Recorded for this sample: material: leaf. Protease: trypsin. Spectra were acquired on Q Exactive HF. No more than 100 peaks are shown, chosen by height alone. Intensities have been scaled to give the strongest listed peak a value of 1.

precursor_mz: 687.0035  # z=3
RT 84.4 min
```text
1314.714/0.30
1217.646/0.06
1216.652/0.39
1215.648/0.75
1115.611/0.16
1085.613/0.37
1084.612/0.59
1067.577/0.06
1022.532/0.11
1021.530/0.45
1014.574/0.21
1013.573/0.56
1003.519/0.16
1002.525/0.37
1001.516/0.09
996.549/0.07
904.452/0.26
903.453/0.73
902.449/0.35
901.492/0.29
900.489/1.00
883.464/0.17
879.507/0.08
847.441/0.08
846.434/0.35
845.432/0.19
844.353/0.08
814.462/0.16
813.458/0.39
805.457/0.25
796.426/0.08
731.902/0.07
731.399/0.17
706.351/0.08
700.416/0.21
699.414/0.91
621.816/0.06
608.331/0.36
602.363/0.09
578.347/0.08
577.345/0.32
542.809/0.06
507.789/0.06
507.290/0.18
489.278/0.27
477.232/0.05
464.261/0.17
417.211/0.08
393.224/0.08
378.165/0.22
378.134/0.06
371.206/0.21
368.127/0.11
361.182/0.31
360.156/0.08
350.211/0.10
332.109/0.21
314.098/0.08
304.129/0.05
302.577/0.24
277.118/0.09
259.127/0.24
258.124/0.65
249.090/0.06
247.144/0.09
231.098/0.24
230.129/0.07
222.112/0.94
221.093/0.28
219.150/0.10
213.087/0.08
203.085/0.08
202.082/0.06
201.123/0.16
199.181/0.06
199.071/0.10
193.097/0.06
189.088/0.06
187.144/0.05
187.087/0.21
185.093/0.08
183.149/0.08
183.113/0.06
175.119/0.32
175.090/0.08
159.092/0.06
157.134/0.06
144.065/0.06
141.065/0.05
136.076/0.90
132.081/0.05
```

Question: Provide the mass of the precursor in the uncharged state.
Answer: Taking the proton mass 1.00728 off the m/z and then multiplying by 3 gives 2057.989 Da.

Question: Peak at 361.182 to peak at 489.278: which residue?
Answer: Subtraction gives 128.096, which matches the residue mass of lysine (K) (128.095).

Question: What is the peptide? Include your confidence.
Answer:
#1 YGM[+15.9949]TEFVMALSNPLKGER (99%)

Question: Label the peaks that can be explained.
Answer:
  900.489 y8
  699.414 y6
  136.076 imm(Y)
  1215.648 y11
  1084.612 y10
  1013.573 y9
  813.458 y7
  1216.652 y11 M+1
  1085.613 y10 M+1
  608.331 y11²⁺
  175.119 y1
  361.182 y3
  1314.714 y12
  901.492 y8 M+1
  221.093 b2
  489.278 y4
  231.098 internal TE
  378.165 internal TEF
  700.416 y6 M+1
  1014.574 y9 M+1
  507.290 y9²⁺
  731.399 y13²⁺
  883.464 y8-NH3
  201.123 internal LS
  814.462 y7 M+1
  368.127 b3
  350.211 y6²⁺
  219.150 internal FV-CO
  277.118 internal EF
  247.144 internal FV
  602.363 y5
  360.156 internal TEF-H2O
  175.090 internal MA-CO
  203.085 internal MA
  796.426 y7-NH3
  213.087 internal TE-H2O
  844.353 b7
  996.549 y9-NH3
  731.902 y13²⁺ M+1
  542.809 y10²⁺
  1217.646 y11 M+2
  378.134 internal M[+15.9949]TE
  1067.577 y10-NH3
  507.789 y9²⁺ M+1
  193.097 a2
  202.082 internal SN
  249.090 internal M[+15.9949]T
  183.113 internal LS-H2O
  477.232 internal TEFV
  304.129 b3-CH4SO